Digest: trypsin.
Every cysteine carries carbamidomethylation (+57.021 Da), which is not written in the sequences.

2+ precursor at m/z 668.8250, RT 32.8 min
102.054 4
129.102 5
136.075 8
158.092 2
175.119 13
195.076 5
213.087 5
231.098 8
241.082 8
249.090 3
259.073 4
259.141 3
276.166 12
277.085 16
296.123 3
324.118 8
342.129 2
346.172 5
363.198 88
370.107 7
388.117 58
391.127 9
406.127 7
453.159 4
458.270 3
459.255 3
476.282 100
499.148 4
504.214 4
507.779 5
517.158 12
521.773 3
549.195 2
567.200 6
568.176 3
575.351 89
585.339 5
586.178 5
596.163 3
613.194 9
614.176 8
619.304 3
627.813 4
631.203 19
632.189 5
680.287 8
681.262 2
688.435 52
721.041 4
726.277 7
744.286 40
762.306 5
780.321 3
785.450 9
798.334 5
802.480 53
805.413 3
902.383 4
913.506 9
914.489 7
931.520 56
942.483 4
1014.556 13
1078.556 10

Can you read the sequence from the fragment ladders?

Precursor m/z 668.8250, charge 2+, neutral mass 1335.635 Da.

y series from the C-terminal end, starting value H2O + H+ (19.018):
y1 175.119: +156.101 = R
y2 276.166: +101.047 = T
y3 363.198: +87.032 = S
y4 476.282: +113.084 = L/I
y5 575.351: +99.069 = V
y6 688.435: +113.084 = L/I
y7 802.480: +114.045 = N
y8 931.520: +129.040 = E
y9 1078.556: +147.036 = M(+15.99)
From the last y ion up to MH+: 258.09 = possibly E + E

So far the sequence reads [gap 258.09]M[Oxidation]ENLVLSTR, with masses in place of the unread parts. I and L are not distinguished.

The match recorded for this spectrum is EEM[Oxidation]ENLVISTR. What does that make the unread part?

The gap of 258.09 is EE, calculated 258.085.
Its calculated mass is 1335.634 Da, and the precursor gives 1335.635.

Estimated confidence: 0.99
Explained peaks: 102.054 -> a1; 158.092 -> y1-NH3; 175.119 -> y1; 231.098 -> a2; 241.082 -> b2-H2O; 249.090 -> internal EM[Oxidation]-CO; 259.073 -> internal EM[Oxidation]-H2O; 259.141 -> y2-NH3; 276.166 -> y2; 277.085 -> internal EM[Oxidation]; 342.129 -> b3-CH4SO; 346.172 -> y3-NH3; 363.198 -> y3; 388.117 -> b3-H2O; 391.127 -> internal M[Oxidation]EN; 406.127 -> b3; 458.270 -> y4-H2O; 459.255 -> y4-NH3; 476.282 -> y4; 504.214 -> internal M[Oxidation]ENL; 517.158 -> b4-H2O; 575.351 -> y5; 631.203 -> b5-H2O; 632.189 -> b5-NH3; 688.435 -> y6; 744.286 -> b6-H2O; 785.450 -> y7-NH3; 802.480 -> y7; 913.506 -> y8-H2O; 914.489 -> y8-NH3; 931.520 -> y8; 1014.556 -> y9-CH4SO; 1078.556 -> y9